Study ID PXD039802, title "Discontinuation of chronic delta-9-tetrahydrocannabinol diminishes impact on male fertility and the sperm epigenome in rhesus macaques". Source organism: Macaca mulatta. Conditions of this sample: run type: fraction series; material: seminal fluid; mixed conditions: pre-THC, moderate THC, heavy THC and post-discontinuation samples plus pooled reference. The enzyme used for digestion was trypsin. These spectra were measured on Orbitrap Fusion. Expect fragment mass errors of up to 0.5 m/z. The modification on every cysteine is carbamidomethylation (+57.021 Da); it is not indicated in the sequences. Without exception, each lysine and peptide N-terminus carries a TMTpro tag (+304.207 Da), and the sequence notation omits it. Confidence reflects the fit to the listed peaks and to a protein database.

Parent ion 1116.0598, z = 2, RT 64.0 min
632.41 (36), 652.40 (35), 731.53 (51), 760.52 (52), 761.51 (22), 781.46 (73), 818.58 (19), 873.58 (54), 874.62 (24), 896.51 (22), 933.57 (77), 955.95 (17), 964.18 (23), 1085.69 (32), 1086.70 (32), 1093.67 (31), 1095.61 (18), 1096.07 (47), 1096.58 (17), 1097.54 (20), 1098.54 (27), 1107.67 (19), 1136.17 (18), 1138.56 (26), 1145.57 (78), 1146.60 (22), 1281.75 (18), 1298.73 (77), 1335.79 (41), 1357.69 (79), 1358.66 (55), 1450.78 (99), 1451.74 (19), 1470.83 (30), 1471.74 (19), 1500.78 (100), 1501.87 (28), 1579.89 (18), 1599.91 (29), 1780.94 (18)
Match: NNVVSDCLEDESNK
Certainty: almost certain
Competing matches: none in contention
Modifications: only the fixed ones | Elemental formula: C79[13C]14H153N21[15N]4O35S | Theoretical neutral mass: 2230.1033 Da | Share of listed intensity explained: 54%
Assigned peaks:
632.41 36 b3
652.40 35 y3
731.53 51 b4
760.52 52 unassigned
761.51 22 unassigned
781.46 73 y4
818.58 19 b5
873.58 54 unassigned
874.62 24 unassigned
896.51 22 y5
933.57 77 b6
955.95 17 unassigned
964.18 23 unassigned
1085.69 32 unassigned
1086.70 32 unassigned
1093.67 31 b7
1095.61 18 unassigned
1096.07 47 unassigned
1096.58 17 unassigned
1097.54 20 unassigned
1098.54 27 unassigned
1107.67 19 unassigned
1136.17 18 unassigned
1138.56 26 y7
1145.57 78 unassigned
1146.60 22 unassigned
1281.75 18 y8-NH3
1298.73 77 y8
1335.79 41 b9
1357.69 79 unassigned
1358.66 55 unassigned
1450.78 99 b10
1451.74 19 b10 13C
1470.83 30 unassigned
1471.74 19 unassigned
1500.78 100 y10
1501.87 28 y10 13C
1579.89 18 b11
1599.91 29 y11
1780.94 18 b13